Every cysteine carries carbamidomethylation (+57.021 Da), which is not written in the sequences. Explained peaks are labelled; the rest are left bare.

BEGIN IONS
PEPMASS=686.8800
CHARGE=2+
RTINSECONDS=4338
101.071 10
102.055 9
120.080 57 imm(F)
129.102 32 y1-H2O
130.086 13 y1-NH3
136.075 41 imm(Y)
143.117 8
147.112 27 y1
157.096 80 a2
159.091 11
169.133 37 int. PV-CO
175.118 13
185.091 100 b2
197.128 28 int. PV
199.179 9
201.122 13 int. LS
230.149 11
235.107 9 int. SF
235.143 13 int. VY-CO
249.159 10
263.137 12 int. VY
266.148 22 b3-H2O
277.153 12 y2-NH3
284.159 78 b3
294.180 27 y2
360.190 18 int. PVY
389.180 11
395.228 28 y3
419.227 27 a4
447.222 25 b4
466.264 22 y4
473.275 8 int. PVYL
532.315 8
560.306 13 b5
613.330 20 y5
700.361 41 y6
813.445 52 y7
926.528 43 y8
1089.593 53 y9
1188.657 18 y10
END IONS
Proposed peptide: SPVYLLSFATFK (confidence 0.99)
Molecular formula: C68H101N13O17; Precursor mass error: +1.2 ppm; Matched intensity: 91%; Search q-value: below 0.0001; Protein: 3-ketoacyl-CoA synthase (kas, Q2TNU6); Protein positions: 145-156

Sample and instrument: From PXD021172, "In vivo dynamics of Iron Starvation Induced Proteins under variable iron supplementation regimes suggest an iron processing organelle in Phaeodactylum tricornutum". Species: Phaeodactylum tricornutum. Sample conditions: material: cells. Enzyme used for proteolysis: trypsin. Acquired on Q Exactive Plus.